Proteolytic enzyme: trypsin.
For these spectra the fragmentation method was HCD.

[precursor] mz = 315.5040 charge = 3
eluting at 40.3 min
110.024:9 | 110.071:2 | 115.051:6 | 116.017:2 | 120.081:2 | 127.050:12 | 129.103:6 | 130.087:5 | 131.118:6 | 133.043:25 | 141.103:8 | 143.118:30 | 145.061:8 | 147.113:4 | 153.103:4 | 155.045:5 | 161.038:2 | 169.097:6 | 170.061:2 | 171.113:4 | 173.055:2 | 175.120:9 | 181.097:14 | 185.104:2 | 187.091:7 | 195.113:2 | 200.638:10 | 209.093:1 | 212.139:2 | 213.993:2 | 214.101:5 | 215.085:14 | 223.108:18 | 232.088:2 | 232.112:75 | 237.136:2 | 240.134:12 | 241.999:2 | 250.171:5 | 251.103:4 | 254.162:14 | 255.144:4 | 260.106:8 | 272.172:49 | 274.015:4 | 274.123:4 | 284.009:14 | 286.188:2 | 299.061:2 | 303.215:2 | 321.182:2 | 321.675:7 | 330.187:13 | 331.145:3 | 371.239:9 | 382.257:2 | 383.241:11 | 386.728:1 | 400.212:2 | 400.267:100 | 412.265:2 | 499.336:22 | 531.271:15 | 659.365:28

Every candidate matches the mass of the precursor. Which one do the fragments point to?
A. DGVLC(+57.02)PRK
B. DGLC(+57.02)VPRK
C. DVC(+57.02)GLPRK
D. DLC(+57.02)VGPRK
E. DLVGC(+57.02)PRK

Option: B; peptide: DGLC(+57.02)VPRK. Matched b and y ions stand at 6 for A, 10 for B, 4 for C, 4 for D and 4 for E.

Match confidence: confident, 99%
Peak annotations: 129.10 (y1-H2O), 130.09 (y1-NH3), 133.04 (immonium C(cam)), 145.06 (a2), 147.11 (y1), 155.05 (b2-H2O), 173.06 (b2), 200.64 (y3++), 250.17 (y4++), 286.19 (y2-NH3), 303.22 (y2), 321.68 (y5-NH3++), 330.19 (y5++), 331.15 (internal GLC(+57.02)), 382.26 (y3-H2O), 383.24 (y3-NH3), 386.73 (y6++), 400.27 (y3), 499.34 (y4), 659.37 (y5)